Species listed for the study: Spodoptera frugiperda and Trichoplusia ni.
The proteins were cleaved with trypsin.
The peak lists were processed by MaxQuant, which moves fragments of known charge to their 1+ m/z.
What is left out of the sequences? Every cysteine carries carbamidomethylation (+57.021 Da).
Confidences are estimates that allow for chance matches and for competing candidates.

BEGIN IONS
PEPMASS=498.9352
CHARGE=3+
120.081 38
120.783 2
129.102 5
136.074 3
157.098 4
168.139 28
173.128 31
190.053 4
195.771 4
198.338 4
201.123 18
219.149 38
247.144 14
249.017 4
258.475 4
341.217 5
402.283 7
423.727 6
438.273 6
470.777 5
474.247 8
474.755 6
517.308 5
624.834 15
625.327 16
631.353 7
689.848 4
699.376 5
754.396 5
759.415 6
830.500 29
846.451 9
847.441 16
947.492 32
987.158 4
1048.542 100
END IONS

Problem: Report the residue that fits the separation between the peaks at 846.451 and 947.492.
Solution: With a residue mass of 101.048, threonine (T) matches the gap of 101.041.

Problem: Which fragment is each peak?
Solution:
  402.283 y(3)
  517.308 y(4)
  631.353 y(5)
  759.415 y(6)
  846.451 y(7)
  423.727 y(7) 2+
  947.492 y(8)
  474.247 y(8) 2+
  1048.542 y(9)
  624.834 y(11) 2+
  247.144 b(2)
  129.102 y(1)-H2O
  689.848 y(12)-NH3 2+
  219.149 a(2)
  173.128 TV-CO internal
  201.123 TV internal
  120.081 imm F

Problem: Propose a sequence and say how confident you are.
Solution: VFTVTTSQNDVRK
Certainty: almost certain, 99%
Close rivals: none

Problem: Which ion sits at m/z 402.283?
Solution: m/z 402.283 corresponds to y(3), i.e. the last 3 residues (VRK), charge 1+.

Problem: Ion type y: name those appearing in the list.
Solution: y3, y4, y5, y6, y7, y8, y9 and y11.

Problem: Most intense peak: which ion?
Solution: At m/z 1048.542: y(9), corresponding to the last 9 residues (TTSQNDVRK), charge 1+.